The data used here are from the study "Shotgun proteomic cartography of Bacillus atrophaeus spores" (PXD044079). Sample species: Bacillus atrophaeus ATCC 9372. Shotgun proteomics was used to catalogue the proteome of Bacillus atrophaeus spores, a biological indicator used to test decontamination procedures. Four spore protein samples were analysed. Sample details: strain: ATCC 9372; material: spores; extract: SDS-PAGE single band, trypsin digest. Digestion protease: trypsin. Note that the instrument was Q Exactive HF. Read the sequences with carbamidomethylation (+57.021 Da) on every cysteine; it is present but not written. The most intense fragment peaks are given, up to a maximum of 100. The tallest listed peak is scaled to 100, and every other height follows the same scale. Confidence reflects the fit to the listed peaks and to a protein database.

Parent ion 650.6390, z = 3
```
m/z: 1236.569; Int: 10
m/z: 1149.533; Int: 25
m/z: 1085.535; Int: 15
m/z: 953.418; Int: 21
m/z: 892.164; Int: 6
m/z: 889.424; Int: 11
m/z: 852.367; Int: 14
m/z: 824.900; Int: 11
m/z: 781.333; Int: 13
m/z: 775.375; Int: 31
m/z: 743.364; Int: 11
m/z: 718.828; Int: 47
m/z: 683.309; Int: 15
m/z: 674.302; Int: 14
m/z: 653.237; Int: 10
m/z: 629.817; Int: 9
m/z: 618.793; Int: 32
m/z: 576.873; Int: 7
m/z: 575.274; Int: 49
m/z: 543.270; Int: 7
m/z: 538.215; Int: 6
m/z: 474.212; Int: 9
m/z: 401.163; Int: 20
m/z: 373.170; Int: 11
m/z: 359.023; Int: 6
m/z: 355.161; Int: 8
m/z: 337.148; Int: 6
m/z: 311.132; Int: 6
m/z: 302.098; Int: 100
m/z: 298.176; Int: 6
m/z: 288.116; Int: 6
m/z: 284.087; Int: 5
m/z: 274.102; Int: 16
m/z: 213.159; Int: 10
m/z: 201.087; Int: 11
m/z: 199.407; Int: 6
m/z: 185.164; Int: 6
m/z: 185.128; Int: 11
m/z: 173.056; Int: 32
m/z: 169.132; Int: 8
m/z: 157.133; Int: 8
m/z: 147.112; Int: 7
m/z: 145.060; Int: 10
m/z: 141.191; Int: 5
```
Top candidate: DGEVLAESPVTAKDDM[+15.9949]EK
How sure: confident, 99%
Modifications: oxidation on M16 | Calculated mass: 1948.8936 Da | Explained intensity: 87% | Bond coverage: 13 of 17 | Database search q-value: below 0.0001 | From protein: serine-type D-Ala-D-Ala carboxypeptidase (BATR1942_10020, A0ABM5LYH5) | Location: 354-371 | Residues the ladder does not order: D1-G2, P9-V10, D15-E17
Identified fragments: y1 = 147.11; y4 = 538.22; y5 = 653.24; y6 = 781.33; y7 = 852.37; y8 = 953.42; y10 = 1149.53; y10^2+ = 575.27; y11 = 1236.57; y11^2+ = 618.79; y12^2+ = 683.31; y13^2+ = 718.83; y14^2+ = 775.38; y15^2+ = 824.90; y16^2+ = 889.42; b2 = 173.06; b3 = 302.10; b4 = 401.16; y10-64 = 1085.54; y10-64^2+ = 543.27; y12-18^2+ = 674.30; b3-18 = 284.09; a2 = 145.06; a3 = 274.10; a4 = 373.17; internal LA-28 = 157.13; internal LA = 185.13; internal VL-28 = 185.16; internal AE = 201.09; internal VL = 213.16; internal AES = 288.12; internal PVT = 298.18